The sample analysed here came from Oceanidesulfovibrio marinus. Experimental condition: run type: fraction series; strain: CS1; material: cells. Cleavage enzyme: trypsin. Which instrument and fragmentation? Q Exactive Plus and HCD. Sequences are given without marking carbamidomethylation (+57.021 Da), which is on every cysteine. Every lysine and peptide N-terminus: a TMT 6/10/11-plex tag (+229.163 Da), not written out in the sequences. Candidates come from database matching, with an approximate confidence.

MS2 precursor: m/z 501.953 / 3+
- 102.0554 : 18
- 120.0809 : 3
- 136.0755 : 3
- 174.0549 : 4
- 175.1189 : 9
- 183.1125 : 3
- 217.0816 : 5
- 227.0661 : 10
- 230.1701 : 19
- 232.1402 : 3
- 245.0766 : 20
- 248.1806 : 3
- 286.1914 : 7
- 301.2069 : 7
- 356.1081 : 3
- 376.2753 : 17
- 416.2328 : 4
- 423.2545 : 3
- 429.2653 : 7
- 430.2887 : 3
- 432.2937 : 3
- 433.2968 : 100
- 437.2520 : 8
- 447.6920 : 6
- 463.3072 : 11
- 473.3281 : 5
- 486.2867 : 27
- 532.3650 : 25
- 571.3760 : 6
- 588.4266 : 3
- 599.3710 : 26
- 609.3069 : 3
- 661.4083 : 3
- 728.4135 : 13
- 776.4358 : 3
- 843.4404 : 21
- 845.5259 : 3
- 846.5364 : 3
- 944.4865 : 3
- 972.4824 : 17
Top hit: AQGIEDEVGK
Assignment confidence: 99%
Lower-ranked matches: nothing close
Modified residues: only the fixed ones; Elemental formula: C59[13C]8H112N14[15N]2O22; Theoretical neutral mass: 1502.8346 Da; Share of listed intensity explained: 79%; Backbone bonds with an ion: 9 of 9; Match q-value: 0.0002; Protein: Carboxymuconolactone decarboxylase (DQK91_16445, A0A6P1ZD54); Taxon: Oceanidesulfovibrio marinus; Precursor neutral mass: 1502.837 Da; Residues the ladder does not order: none
Annotation:
* 102.0554 = immonium E
* 217.0816 = internal ED-CO
* 227.0661 = internal ED-H2O
* 230.1701 = tag ion
* 245.0766 = internal ED
* 301.2069 = b1
* 376.2753 = y1
* 429.2653 = b2
* 433.2968 = y2
* 486.2867 = b3
* 532.3650 = y3
* 571.3760 = a4
* 599.3710 = b4
* 661.4083 = y4
* 728.4135 = b5
* 776.4358 = y5
* 843.4404 = b6
* 944.4865 = a7
* 972.4824 = b7